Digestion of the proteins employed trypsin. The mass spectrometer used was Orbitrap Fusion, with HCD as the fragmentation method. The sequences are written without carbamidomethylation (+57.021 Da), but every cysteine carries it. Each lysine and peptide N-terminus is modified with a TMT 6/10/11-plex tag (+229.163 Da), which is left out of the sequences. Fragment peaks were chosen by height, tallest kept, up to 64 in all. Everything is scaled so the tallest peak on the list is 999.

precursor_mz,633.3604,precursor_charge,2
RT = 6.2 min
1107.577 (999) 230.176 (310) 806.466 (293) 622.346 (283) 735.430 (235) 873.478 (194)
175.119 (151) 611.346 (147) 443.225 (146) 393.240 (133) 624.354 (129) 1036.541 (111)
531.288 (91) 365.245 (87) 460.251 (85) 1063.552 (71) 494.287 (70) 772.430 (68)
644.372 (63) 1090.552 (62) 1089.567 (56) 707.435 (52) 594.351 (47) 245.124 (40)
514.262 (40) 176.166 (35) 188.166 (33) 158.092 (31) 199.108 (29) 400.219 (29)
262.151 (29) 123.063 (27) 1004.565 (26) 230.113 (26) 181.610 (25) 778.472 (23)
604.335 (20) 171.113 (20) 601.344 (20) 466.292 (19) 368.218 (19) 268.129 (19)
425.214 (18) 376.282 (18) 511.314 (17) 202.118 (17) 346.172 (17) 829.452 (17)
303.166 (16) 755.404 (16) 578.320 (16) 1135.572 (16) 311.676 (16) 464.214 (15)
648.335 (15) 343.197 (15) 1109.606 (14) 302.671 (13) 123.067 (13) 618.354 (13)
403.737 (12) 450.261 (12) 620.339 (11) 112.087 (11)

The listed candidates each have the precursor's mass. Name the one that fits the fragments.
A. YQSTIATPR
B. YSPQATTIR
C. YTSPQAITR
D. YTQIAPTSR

Choice D (YTQIAPTSR). Series b and y, matched ions: 3 for A, 3 for B, 6 for C and 11 for D.

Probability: 99%
Peak identities: 806.466 is b5 | 622.346 is b3 | 735.430 is b4 | 873.478 is y8 | 175.119 is y1 | 443.225 is y4-NH3 | 624.354 is precursor-H2O(2+) | 531.288 is y5 | 460.251 is y4 | 772.430 is y7 | 644.372 is y6 | 594.351 is a3 | 245.124 is y2-NH3 | 514.262 is y5-NH3 | 158.092 is y1-NH3 | 199.108 is int. PT | 262.151 is y2 | 1004.565 is b7 | 230.113 is int. TQ | 604.335 is b3-H2O | 171.113 is int. PT-CO | 202.118 is int. TQ-CO | 346.172 is y3-NH3 | 755.404 is y7-NH3 | 343.197 is int. TQI | 112.087 is imm(R-NH3)